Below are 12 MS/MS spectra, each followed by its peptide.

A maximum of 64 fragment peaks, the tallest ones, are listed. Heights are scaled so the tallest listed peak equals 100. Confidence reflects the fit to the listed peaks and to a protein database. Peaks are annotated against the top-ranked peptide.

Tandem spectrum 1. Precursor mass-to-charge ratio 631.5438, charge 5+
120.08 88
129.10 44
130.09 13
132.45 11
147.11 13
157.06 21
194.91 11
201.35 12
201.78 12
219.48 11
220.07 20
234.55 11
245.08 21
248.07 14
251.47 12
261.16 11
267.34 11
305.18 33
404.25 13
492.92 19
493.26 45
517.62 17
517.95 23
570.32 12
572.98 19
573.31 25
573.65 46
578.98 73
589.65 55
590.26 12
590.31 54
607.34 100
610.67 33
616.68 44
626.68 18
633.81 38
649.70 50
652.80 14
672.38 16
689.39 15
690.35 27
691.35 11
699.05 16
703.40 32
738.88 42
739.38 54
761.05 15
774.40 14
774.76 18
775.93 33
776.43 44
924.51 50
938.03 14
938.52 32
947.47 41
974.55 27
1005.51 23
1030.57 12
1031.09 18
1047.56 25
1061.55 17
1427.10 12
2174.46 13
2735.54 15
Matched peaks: 120.08 immonium F, 129.10 y(1)-H2O, 130.09 y(1)-NH3, 147.11 y(1), 245.08 internal-DE, 261.16 internal-LF, 305.18 y(3), 404.25 y(4), 517.62 b(13)^3, 517.95 b(13)^3 isotope, 578.98 b(15)^3, 590.31 y(6), 616.68 b(16)^3, 649.70 b(17)^3, 703.40 y(7), 774.76 b(20)^3, 775.93 b(13)^2, 776.43 b(13)^2 isotope, 924.51 b(16)^2, 947.47 y(9)
Matches:
1. LVRELFRVAEEHAPSIVFIDEIDAVGTK (confidence 0.90)
Modified residues: none
Molecular formula: C143H229N37O43
Error: -1.4 ppm
Backbone bonds with an ion: 11 of 27
Order not shown by the fragments: L1-A13, P14-S15, F18-I19, D23-A24, G26-T27

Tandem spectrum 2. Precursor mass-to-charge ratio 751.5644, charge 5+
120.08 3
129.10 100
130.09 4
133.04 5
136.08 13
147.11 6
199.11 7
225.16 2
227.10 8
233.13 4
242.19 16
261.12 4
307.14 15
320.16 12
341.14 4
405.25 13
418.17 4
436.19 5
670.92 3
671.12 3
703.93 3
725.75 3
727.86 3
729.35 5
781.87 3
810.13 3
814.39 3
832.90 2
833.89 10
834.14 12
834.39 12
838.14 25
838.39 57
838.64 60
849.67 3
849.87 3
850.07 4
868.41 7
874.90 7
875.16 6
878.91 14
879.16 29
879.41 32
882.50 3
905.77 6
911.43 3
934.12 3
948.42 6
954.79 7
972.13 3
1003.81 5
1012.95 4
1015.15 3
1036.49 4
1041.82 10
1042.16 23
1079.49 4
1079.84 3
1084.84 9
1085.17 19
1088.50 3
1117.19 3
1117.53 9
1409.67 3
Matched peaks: 120.08 immonium F, 129.10 y(1)-H2O, 130.09 y(1)-NH3, 133.04 immonium C(cam), 136.08 immonium Y, 147.11 y(1), 225.16 b(2)-NH3, 242.19 b(2), 307.14 y(2), 341.14 internal-PEN, 405.25 b(3), 418.17 y(3)-H2O, 436.19 y(3), 832.90 y(13)^2, 868.41 y(14)^2, 905.77 y(22)^3, 948.42 y(15)^2, 954.79 y(23)^3, 1003.81 y(24)^3, 1012.95 y(16)^2, 1041.82 y(25)^3, 1042.16 y(25)^3 isotope, 1084.84 y(26)^3, 1085.17 y(26)^3 isotope, 1117.19 y(27)^3, 1117.53 y(27)^3 isotope
Matches:
1. IKYPENFFLLRGNHEC(+57.02)ASINRIYGFYDEC(+57.02)K (confidence 0.90)
Modified residues: carbamidomethylation on C16 and carbamidomethylation on C29
Molecular formula: C170H249N45O48S2
Error: -0.3 ppm
Backbone bonds with an ion: 14 of 29
Order not shown by the fragments: I1-K2, L9-H14, S18-D27

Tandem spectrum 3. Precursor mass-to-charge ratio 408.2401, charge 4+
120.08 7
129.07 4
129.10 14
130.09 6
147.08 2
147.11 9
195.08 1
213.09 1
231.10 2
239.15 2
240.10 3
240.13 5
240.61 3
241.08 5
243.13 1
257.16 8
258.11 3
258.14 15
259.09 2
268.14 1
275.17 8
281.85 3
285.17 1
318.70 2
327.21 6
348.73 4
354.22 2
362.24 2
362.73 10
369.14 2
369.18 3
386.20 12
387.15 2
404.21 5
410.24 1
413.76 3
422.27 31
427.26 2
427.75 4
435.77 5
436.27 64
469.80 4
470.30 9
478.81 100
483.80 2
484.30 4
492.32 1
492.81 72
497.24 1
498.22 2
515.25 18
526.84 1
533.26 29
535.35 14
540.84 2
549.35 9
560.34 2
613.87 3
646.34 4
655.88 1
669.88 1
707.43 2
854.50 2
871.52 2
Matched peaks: 120.08 immonium F, 129.10 y(1)-H2O, 130.09 y(1)-NH3, 147.11 y(1), 231.10 internal-EE-CO, 240.10 internal-EQ-H2O, 241.08 internal-EE-H2O, 243.13 internal-IE, 257.16 y(2)-H2O, 258.11 internal-EQ, 258.14 y(2)-NH3, 259.09 internal-EE, 268.14 b(2)-NH3, 275.17 y(2), 285.17 b(2), 318.70 b(5)-NH3^2, 327.21 b(5)^2, 354.22 b(6)-NH3^2, 362.73 b(6)^2, 369.14 internal-EEQ-H2O, 386.20 y(3)-H2O, 387.15 internal-EEQ, 404.21 y(3), 427.26 b(7)-H2O^2, 427.75 b(7)-NH3^2, 436.27 b(7)^2, 483.80 b(8)-H2O^2, 484.30 b(8)-NH3^2, 492.81 b(8)^2, 515.25 y(4)-H2O, 533.26 y(4), 540.84 b(9)-NH3^2, 549.35 b(9)^2, 613.87 b(10)^2, 646.34 y(5), 669.88 b(11)-NH3^2, 707.43 b(6)-NH3, 854.50 b(7)-NH3, 871.52 b(7)
Matches:
1. QRIVRAFLIEEQK (confidence 0.99)
Modified residues: none
Molecular formula: C73H124N22O20
Error: -3.0 ppm
Backbone bonds with an ion: 9 of 12
Source protein: Large ribosomal subunit protein eL34 (LOC113503678, A0A7E5WME8)
Taxon: Trichoplusia ni
Order not shown by the fragments: Q1-R2, I3-R5

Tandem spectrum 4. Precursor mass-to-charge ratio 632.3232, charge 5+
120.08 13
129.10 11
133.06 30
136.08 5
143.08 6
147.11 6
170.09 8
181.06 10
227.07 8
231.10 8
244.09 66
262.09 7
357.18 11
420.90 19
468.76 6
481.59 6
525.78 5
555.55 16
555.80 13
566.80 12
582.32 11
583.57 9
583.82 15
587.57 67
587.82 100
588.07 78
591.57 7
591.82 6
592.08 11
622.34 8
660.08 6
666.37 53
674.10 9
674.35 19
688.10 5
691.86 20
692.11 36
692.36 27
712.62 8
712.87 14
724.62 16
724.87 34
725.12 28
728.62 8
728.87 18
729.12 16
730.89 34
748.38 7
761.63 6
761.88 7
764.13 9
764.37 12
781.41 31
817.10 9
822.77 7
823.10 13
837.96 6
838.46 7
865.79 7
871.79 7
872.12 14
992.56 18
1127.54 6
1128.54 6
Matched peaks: 120.08 immonium F, 129.10 y(1)-H2O, 147.11 y(1), 227.07 b(2)-NH3, 244.09 b(2), 357.18 b(3), 420.90 y(10)^3, 468.76 y(7)^2, 525.78 y(8)^2, 582.32 y(9)^2, 622.34 y(10)-NH3^2, 666.37 y(11)^2, 730.89 y(12)^2, 781.41 y(13)^2, 822.77 y(21)^3, 823.10 y(21)^3 isotope, 837.96 y(14)^2, 838.46 y(14)^2 isotope, 871.79 y(22)^3, 872.12 y(22)^3 isotope, 992.56 y(17)^2
Matches:
1. DQLSTFSEEHPVLLTEAPLNPRHNREK (confidence 0.99)
Modified residues: none
Molecular formula: C137H217N41O45
Error: -4.9 ppm
Backbone bonds with an ion: 14 of 26
Source protein: Beta-centractin (LOC113492327, A0A7E5VBD2)
Taxon: Trichoplusia ni
Order not shown by the fragments: D1-Q2, S4-T5, S7-H10, P11-L13, P21-E26

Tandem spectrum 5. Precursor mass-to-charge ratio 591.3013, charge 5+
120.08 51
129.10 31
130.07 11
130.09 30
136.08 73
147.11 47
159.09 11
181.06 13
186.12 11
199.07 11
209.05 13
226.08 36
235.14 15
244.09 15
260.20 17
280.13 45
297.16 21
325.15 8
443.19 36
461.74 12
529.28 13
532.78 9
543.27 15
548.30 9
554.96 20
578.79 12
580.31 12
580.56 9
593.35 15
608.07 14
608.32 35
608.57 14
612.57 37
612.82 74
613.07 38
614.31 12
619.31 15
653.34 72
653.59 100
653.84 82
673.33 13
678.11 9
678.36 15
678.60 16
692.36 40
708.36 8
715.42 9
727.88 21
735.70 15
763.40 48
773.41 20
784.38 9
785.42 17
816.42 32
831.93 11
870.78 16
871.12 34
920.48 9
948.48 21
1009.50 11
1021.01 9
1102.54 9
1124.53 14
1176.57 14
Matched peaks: 120.08 immonium F, 129.10 y(1)-H2O, 130.09 y(1)-NH3, 136.08 immonium Y, 147.11 y(1), 159.09 immonium W, 226.08 b(2)-H2O, 244.09 b(2), 260.20 y(2), 297.16 internal-APQ, 325.15 b(3)-H2O, 554.96 y(13)^3, 593.35 y(4), 692.36 y(10)^2, 727.88 y(11)^2, 763.40 y(12)^2, 773.41 y(19)^3, 816.42 y(20)^3, 831.93 y(13)^2, 870.78 y(21)^3, 871.12 y(21)^3 isotope
Matches:
1. ENVYEELRASVHAAPQFRFDWFLK (confidence 0.99)
Modified residues: none
Molecular formula: C138H198N36O37
Error: -0.6 ppm
Backbone bonds with an ion: 11 of 23
Source protein: Chromatin-remodeling complex ATPase chain Iswi isoform X1 (LOC113508326, A0A7E5X3T9)
Taxon: Trichoplusia ni
Order not shown by the fragments: E1-N2, E6-V11, P15-D20, W21-F22

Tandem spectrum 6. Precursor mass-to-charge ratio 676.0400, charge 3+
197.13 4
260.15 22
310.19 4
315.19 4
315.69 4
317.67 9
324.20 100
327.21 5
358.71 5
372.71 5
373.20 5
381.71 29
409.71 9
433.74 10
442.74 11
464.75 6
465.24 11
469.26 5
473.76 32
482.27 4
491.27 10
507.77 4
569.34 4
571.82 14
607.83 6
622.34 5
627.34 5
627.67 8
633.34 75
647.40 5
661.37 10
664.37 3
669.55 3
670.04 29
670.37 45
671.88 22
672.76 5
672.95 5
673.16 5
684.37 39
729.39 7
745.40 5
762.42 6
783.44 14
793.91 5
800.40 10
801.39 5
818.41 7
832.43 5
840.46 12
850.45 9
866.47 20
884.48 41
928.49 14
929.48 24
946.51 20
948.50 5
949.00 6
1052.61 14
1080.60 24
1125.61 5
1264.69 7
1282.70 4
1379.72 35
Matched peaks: 197.13 internal-PV, 310.19 b(3)-NH3, 315.19 y(5)-H2O^2, 315.69 y(5)-NH3^2, 324.20 y(5)^2, 327.21 b(3), 372.71 y(6)-H2O^2, 373.20 y(6)-NH3^2, 381.71 y(6)^2, 433.74 b(8)-H2O^2, 442.74 b(8)^2, 464.75 y(8)-H2O^2, 465.24 y(8)-NH3^2, 473.76 y(8)^2, 482.27 b(9)-H2O^2, 491.27 b(9)^2, 569.34 b(5), 571.82 y(10)^2, 622.34 y(11)^2, 647.40 y(5), 670.04 precursor-H2O^3, 670.37 precursor-NH3^3, 671.88 y(12)^2, 684.37 b(6), 729.39 y(13)^2, 745.40 y(6)-NH3, 762.42 y(6), 783.44 b(7), 793.91 y(14)^2, 832.43 y(7)-NH3, 850.45 y(15)^2, 866.47 b(8)-H2O, 884.48 b(8), 928.49 y(16)^2, 929.48 y(8)-NH3, 946.51 y(8), 948.50 y(17)-NH3^2, 949.00 y(17)-NH3^2 isotope, 1052.61 a(10), 1080.60 b(10), 1125.61 y(10)-NH3, 1264.69 b(12), 1379.72 b(13)
Matches:
1. IGRIEDVTPVPSDSTRRK (confidence 0.99)
Modified residues: none
Molecular formula: C85H148N28O29
Error: +0.7 ppm
Backbone bonds with an ion: 11 of 17
Source protein: 40S ribosomal protein S14 (LOC113500782, A0A7E5WBC0)
Taxon: Trichoplusia ni
Order not shown by the fragments: I1-G2, P11-S12, S14-K18

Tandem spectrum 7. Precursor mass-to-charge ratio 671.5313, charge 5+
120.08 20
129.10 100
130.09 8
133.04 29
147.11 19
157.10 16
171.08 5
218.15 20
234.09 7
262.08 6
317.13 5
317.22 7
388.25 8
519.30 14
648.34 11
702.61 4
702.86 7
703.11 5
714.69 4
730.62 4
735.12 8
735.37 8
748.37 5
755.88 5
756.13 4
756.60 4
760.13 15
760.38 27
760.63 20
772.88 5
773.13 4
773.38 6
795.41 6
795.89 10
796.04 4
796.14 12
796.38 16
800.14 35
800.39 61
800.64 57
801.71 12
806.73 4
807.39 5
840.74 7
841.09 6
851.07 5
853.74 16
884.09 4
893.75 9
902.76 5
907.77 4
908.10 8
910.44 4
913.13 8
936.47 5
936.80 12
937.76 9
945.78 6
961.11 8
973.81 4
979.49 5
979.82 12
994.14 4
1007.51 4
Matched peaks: 120.08 immonium F, 129.10 a(2), 130.09 y(1)-NH3, 133.04 immonium C(cam), 147.11 y(1), 157.10 b(2), 218.15 y(2), 317.13 b(3), 317.22 y(3), 388.25 y(4), 519.30 y(5), 648.34 y(6), 795.41 y(7), 853.74 b(22)^3, 902.76 b(23)^3, 910.44 y(8), 936.47 y(24)^3, 936.80 y(24)^3 isotope, 945.78 b(24)^3, 979.49 y(25)^3, 979.82 y(25)^3 isotope
Matches:
1. GVC(+57.02)TEAGMYALRERRVHVTQEDFEMAVAK (confidence 0.90)
Modified residues: carbamidomethylation on C3
Molecular formula: C142H229N43O45S3
Error: +2.6 ppm
Backbone bonds with an ion: 12 of 28
Source protein: 26S proteasome regulatory subunit 8 (LOC113494351, A0A7E5VJT4)
Taxon: Trichoplusia ni
Order not shown by the fragments: G1-V2, A6-E21

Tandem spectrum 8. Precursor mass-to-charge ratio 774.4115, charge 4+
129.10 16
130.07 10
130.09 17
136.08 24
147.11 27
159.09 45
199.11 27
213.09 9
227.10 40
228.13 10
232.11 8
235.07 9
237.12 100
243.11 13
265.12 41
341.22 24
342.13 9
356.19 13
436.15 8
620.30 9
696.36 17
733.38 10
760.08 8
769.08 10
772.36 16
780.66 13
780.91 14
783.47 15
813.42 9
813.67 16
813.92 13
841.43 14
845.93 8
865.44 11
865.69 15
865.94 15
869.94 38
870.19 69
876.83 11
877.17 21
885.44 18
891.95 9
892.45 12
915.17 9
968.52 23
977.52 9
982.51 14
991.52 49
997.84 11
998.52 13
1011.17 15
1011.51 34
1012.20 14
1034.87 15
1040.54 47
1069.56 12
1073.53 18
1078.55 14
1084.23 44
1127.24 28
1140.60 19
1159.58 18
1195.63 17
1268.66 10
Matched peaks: 129.10 y(1)-H2O, 130.09 y(1)-NH3, 136.08 immonium Y, 147.11 y(1), 341.22 internal-LNL, 342.13 internal-PDE, 772.36 y(7), 783.47 b(7), 865.44 y(17)^2, 865.94 y(17)^2 isotope, 885.44 y(8), 891.95 y(18)-H2O^2, 892.45 y(18)-NH3^2, 998.52 y(9), 1040.54 b(21)-NH3^2, 1069.56 y(10), 1140.60 y(11), 1195.63 b(11), 1268.66 y(12)
Matches:
1. KLNLSINPDEAVAYGAAVQAAILSGEQHSK (confidence 0.90)
Modified residues: none
Molecular formula: C135H220N38O45
Error: +2.4 ppm
Backbone bonds with an ion: 10 of 29
Order not shown by the fragments: K1-N7, P8-A11, V12-A13, Y14-V18, S24-S29

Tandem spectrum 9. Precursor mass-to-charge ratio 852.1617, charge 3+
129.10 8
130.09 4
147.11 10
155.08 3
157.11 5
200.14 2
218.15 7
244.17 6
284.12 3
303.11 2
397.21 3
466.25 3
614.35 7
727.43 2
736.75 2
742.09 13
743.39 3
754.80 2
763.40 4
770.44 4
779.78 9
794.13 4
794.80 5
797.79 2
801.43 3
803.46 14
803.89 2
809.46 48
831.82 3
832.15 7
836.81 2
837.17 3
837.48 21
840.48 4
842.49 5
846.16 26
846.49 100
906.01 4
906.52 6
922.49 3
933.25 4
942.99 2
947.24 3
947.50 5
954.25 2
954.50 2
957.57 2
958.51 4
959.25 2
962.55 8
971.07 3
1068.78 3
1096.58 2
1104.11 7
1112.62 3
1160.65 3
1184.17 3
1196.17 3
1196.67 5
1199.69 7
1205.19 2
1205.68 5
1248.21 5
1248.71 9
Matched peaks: 129.10 y(1)-H2O, 130.09 y(1)-NH3, 147.11 y(1), 155.08 internal-PG, 200.14 y(2)-H2O, 218.15 y(2), 284.12 internal-PGE, 397.21 internal-LPGE, 466.25 b(8)^2, 614.35 y(6), 801.43 b(14)^2, 846.16 precursor-H2O^3, 846.49 precursor-NH3^3, 906.01 b(16)-NH3^2, 906.52 b(16)-NH3^2 isotope, 962.55 b(17)-NH3^2, 971.07 b(17)^2, 1104.11 b(20)-NH3^2, 1112.62 b(20)^2, 1160.65 b(21)-NH3^2, 1196.17 b(22)-NH3^2, 1196.67 b(22)-NH3^2 isotope, 1199.69 y(22)^2
Matches:
1. RSTITSREVQTSVRLLLPGELAK (confidence 0.90)
Modified residues: none
Molecular formula: C110H196N34O35
Error: +1.2 ppm
Backbone bonds with an ion: 7 of 22
Source protein: Histone H2B (LOC113507804, A0A7E5X2B8)
Taxon: Trichoplusia ni
Order not shown by the fragments: S2-E8, V9-R14, P18-E20

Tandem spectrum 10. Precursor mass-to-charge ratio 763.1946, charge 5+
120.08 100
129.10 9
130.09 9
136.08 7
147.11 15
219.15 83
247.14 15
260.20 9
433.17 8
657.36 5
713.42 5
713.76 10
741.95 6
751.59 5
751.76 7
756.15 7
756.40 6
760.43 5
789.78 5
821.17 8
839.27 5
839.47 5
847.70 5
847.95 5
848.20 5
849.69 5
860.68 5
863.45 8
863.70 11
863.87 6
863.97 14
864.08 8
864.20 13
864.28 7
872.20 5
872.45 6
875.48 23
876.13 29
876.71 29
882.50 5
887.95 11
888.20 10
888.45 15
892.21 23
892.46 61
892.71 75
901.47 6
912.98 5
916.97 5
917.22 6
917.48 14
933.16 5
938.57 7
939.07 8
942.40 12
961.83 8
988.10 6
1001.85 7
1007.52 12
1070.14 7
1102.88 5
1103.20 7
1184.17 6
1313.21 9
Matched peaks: 120.08 immonium F, 129.10 y(1)-H2O, 130.09 y(1)-NH3, 136.08 immonium Y, 147.11 y(1), 219.15 a(2), 247.14 b(2), 260.20 y(2), 433.17 internal-DGLM(+15.99), 713.42 y(19)^3, 713.76 y(19)^3 isotope, 751.76 y(20)^3, 789.78 y(21)^3, 875.48 y(23)^3, 938.57 y(17)^2, 939.07 y(17)^2 isotope, 961.83 y(26)^3, 988.10 y(18)^2, 1007.52 y(27)^3, 1184.17 y(21)^2
Matches:
1. FVDGLM(+15.99)IHSGDPC(+57.02)NDYVNTATRHVLLRQGVLGIK (confidence 0.90)
Modified residues: oxidation on M6 and carbamidomethylation on C13
Molecular formula: C166H267N49O50S2
Error: +1.8 ppm
Backbone bonds with an ion: 11 of 33
Order not shown by the fragments: F1-V2, D3-I7, S9-D11, P12-C13, N18-G32

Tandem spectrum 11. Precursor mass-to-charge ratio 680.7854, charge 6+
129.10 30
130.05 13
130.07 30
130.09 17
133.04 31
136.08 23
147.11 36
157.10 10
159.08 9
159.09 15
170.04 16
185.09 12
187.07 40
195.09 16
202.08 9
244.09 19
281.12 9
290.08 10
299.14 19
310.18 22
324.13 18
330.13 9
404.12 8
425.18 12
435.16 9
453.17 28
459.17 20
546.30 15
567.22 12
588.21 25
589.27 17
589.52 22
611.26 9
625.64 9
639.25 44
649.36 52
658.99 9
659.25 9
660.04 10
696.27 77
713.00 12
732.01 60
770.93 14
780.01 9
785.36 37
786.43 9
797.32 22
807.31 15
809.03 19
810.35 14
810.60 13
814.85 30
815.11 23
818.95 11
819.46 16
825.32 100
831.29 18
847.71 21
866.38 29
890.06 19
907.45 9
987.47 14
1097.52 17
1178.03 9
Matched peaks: 129.10 y(1)-H2O, 130.09 y(1)-NH3, 133.04 immonium C(cam), 136.08 immonium Y, 147.11 y(1), 157.10 internal-PS-CO, 159.08 internal-GE-CO, 159.09 immonium W, 185.09 internal-PS, 187.07 internal-GE, 195.09 b(2), 202.08 internal-SN, 244.09 internal-AGD, 281.12 internal-PSN-H2O, 290.08 internal-C(+57.02)E, 299.14 internal-PSN, 310.18 y(2), 324.13 b(3), 404.12 internal-NC(+57.02)E, 425.18 a(4), 435.16 b(4)-H2O, 453.17 b(4), 459.17 internal-PSNC(+57.02), 588.21 internal-PSNC(+57.02)E, 611.26 a(5), 639.25 b(5), 649.36 y(5), 659.25 internal-PSNC(+57.02)EA, 696.27 b(6), 713.00 y(16)^3, 732.01 y(17)^3, 785.36 y(18)^3, 797.32 a(7), 807.31 b(7)-H2O, 809.03 y(19)^3, 825.32 b(7), 866.38 y(21)^3, 890.06 y(22)^3, 907.45 y(14)^2, 987.47 y(15)^2, 1097.52 y(17)^2
Matches:
1. HGEEWGEPSNC(+57.02)EAGDAC(+57.02)GYC(+57.02)HTRTEQQFHPEIYK (confidence 0.99)
Modified residues: carbamidomethylation on C11, carbamidomethylation on C17 and carbamidomethylation on C20
Molecular formula: C172H243N51O60S3
Error: -0.1 ppm
Backbone bonds with an ion: 17 of 33
Source protein: E3 ubiquitin-protein ligase UNKL isoform X1 (LOC113492193, A0A7E5VAM7)
Taxon: Trichoplusia ni
Order not shown by the fragments: H1-G2, P8-E12, G14-D15, H21-H29, P30-I32

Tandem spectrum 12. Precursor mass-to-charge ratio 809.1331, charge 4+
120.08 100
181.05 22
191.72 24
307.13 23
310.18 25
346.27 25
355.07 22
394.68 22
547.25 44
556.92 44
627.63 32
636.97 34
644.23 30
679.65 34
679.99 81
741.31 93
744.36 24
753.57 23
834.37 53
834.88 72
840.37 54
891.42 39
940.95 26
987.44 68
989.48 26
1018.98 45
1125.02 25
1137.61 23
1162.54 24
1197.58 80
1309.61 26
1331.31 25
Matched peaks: 120.08 immonium F, 310.18 y(2), 636.97 b(16)^3, 644.23 b(5), 679.65 b(17)^3, 679.99 b(17)^3 isotope, 741.31 y(7), 834.37 b(14)^2, 834.88 b(14)^2 isotope, 840.37 y(8), 987.44 y(9), 1018.98 b(17)^2, 1197.58 y(11)
Matches:
1. FDEHDGPVRGIC(+57.02)FHIQQPLFVSGGDDYK (confidence 0.90)
Modified residues: carbamidomethylation on C12
Molecular formula: C145H209N39O44S
Error: -0.1 ppm
Backbone bonds with an ion: 8 of 27
Source protein: Coatomer subunit alpha (LOC113495443, A0A7E5VNQ1)
Taxon: Trichoplusia ni
Order not shown by the fragments: F1-D5, G6-H14, I15-Q16, P18-L19, S22-D26, Y27-K28

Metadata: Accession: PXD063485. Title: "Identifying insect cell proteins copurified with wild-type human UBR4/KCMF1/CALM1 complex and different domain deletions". Source species: Trichoplusia ni. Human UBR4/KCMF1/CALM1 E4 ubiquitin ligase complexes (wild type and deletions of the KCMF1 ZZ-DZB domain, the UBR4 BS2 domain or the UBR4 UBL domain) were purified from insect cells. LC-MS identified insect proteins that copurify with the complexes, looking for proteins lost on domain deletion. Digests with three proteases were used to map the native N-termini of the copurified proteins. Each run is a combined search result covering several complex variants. Experimental condition: strain: High Five cells; material: purified recombinant human UBR4/KCMF1/CALM1 complex with copurified insect proteins; extract: HisTrap affinity and size-exclusion purification. For digestion, trypsin was used. Peptides were fragmented with HCD and the spectra were recorded on Orbitrap Exploris 480.